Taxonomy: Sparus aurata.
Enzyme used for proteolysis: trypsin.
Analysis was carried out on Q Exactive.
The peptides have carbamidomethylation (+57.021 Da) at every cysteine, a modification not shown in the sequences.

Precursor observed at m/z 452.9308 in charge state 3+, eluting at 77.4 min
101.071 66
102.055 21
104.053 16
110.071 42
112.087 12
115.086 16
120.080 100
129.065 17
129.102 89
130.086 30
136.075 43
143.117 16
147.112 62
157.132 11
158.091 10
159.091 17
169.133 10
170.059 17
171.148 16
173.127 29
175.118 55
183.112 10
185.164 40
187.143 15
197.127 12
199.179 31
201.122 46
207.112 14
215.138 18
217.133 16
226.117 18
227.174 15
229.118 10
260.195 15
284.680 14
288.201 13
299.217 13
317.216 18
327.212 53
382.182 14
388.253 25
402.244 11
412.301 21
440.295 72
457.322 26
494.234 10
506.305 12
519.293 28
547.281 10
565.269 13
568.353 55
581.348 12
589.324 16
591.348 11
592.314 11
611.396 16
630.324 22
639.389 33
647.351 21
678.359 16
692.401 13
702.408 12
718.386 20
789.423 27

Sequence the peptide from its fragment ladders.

The precursor at m/z 452.9308, charge 3+, has a neutral mass of 1355.771 Da.

y series from the C-terminal end, starting value H2O + H+ (19.018):
y1 147.112: +128.094 = K
y2 260.195: +113.083 = L/I
y3 317.216: +57.021 = G
y4 388.253: +71.037 = A
y5 519.293: +131.040 = M
y6 647.351: +128.058 = Q
y7 718.386: +71.035 = A
y8 789.423: +71.037 = A
Gap between the last y ion and the whole peptide (MH+): 567.35 = a gap, not read here

Stepping through the b ions from the N-terminus, beginning from a proton (1.007):
b? 327.212: +326.205 = a gap, not read here
b? 440.295: +113.083 = L/I
b? 568.353: +128.058 = Q
b? 639.389: +71.036 = A

These steps get as far as <326.205>LQAAQMAGLK, leaving the gaps open. Any L could be I.

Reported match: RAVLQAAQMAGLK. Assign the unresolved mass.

RAV weighs 326.207, for the gap of 326.205.
The peptide's calculated mass is 1355.771 Da.

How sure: 0.99
Peaks accounted for: 147.112 [y1+], 260.195 [y2+], 317.216 [y3+], 388.253 [y4+], 519.293 [y5+], 647.351 [y6+], 718.386 [y7+], 789.423 [y8+], 327.212 [b3+], 440.295 [b4+], 568.353 [b5+], 284.680 [b5++], 639.389 [b6+], 129.102 [y1-H2O+], 130.086 [y1-NH3+], 630.324 [y6-NH3+], 299.217 [a3+], 412.301 [a4+], 611.396 [a6+], 101.071 [immonium Q], 104.053 [immonium M], 112.087 [immonium R-NH3]